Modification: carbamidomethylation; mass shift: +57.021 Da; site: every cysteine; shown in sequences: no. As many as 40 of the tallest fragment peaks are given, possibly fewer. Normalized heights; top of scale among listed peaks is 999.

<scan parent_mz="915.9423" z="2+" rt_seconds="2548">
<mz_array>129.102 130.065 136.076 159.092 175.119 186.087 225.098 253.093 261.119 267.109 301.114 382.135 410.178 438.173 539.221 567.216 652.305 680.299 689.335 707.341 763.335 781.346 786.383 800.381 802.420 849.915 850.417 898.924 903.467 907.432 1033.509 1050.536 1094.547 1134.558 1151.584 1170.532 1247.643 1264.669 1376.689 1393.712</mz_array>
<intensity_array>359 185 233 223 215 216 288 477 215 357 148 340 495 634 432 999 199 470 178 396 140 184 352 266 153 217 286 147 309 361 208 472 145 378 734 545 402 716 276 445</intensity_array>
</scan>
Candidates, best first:
1. GQDHELTFTLRDWVN 99%
Modified residues: none
Calculated monoisotopic mass: 1829.8697 Da
Mass error: +0.2 ppm
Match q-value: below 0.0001
From protein: Heat shock protein (VSAL_I2085, B6EI33)
Location: 133-147
Taxon: Aliivibrio salmonicida
Neutral mass: 1829.870 Da
Interpreted peaks:
* 159.092 = immonium W
* 186.087 = b2
* 225.098 = int DH-CO
* 253.093 = int DH
* 267.109 = int HE
* 301.114 = b3
* 382.135 = int DHE
* 410.178 = a4
* 438.173 = b4
* 539.221 = a5
* 567.216 = b5
* 652.305 = a6
* 680.299 = b6
* 689.335 = y5
* 707.341 = b12²⁺
* 763.335 = b7-H2O
* 781.346 = b7
* 800.381 = b13²⁺
* 802.420 = y6
* 849.915 = b14²⁺
* 850.417 = b14²⁺ iso1
* 903.467 = y7
* 907.432 = prec-NH3²⁺
* 1033.509 = y8-NH3
* 1050.536 = y8
* 1134.558 = y9-NH3
* 1151.584 = y9
* 1247.643 = y10-NH3
* 1264.669 = y10
* 1376.689 = y11-NH3
* 1393.712 = y11

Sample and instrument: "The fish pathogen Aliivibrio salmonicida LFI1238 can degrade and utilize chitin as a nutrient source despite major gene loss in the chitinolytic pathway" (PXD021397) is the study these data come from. Taxonomy: Aliivibrio salmonicida LFI1238. Sample details: strain: LFI1238; medium: minimal medium with 1% beta-chitin as sole carbon source; time: mid-exponential phase. Cleavage enzyme: trypsin. Fragment spectra were generated by HCD and measured on Q Exactive.